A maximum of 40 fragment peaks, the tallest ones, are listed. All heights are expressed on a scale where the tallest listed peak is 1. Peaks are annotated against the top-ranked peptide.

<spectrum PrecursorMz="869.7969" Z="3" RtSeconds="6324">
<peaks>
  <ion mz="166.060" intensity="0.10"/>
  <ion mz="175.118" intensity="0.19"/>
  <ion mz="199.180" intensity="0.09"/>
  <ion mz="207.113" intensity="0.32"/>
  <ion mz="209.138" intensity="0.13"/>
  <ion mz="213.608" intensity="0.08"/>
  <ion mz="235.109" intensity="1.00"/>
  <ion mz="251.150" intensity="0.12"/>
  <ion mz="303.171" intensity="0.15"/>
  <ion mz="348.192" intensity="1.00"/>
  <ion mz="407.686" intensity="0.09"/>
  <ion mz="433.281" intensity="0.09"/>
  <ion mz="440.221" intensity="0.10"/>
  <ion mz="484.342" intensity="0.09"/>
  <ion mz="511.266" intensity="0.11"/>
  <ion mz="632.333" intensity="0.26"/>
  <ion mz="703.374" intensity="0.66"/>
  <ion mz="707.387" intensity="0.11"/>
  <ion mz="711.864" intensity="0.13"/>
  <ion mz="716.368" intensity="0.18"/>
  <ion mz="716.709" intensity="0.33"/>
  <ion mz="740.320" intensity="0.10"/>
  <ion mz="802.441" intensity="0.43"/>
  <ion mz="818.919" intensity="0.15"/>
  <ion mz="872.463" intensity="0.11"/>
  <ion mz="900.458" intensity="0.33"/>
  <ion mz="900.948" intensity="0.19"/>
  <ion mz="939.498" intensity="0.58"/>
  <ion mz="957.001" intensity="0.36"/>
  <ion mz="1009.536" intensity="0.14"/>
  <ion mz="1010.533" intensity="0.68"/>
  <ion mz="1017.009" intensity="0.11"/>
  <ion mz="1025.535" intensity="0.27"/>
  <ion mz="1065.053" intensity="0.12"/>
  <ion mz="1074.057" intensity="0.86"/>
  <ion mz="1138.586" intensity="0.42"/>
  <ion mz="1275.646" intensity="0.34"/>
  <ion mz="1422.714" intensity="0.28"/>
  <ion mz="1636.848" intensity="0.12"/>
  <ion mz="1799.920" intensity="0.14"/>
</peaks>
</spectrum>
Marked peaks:
175.118: y1
632.333: y6
703.374: y7
802.441: y8
939.498: y9
1010.533: y10
1138.586: y11
1275.646: y12
1422.714: y13
711.864: y13 2+
1636.848: y15
818.919: y15 2+
1799.920: y16
900.458: y16 2+
957.001: y17 2+
1025.535: y18 2+
1074.057: y19 2+
235.109: b2
348.192: b3
1017.009: y18-NH3 2+
1065.053: y19-H2O 2+
207.113: a2
251.150: HL internal
511.266: PHLY internal
Best match: YALLPHLYTLFHQAHVAGETVAR, confident
Share of listed intensity explained: 81%; Protein match: Lysosomal alpha-glucosidase (GAA, P10253); Residues: 703-725; Measured neutral mass: 2606.369 Da; Stretches of unproven order: Y1-A2, T9-L10, G18-A22

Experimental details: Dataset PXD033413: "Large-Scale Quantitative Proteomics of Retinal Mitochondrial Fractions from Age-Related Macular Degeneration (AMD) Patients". The sample analysed here came from Homo sapiens. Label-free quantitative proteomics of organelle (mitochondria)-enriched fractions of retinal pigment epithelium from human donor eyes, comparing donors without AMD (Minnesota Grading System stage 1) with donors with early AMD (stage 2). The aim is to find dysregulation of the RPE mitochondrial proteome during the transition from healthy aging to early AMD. Sample details: material: retinal pigment epithelium, organelle-enriched fraction; clinical group: no AMD (Minnesota Grading System stage 1). The protease used was trypsin. Spectra were acquired on Orbitrap Fusion Lumos.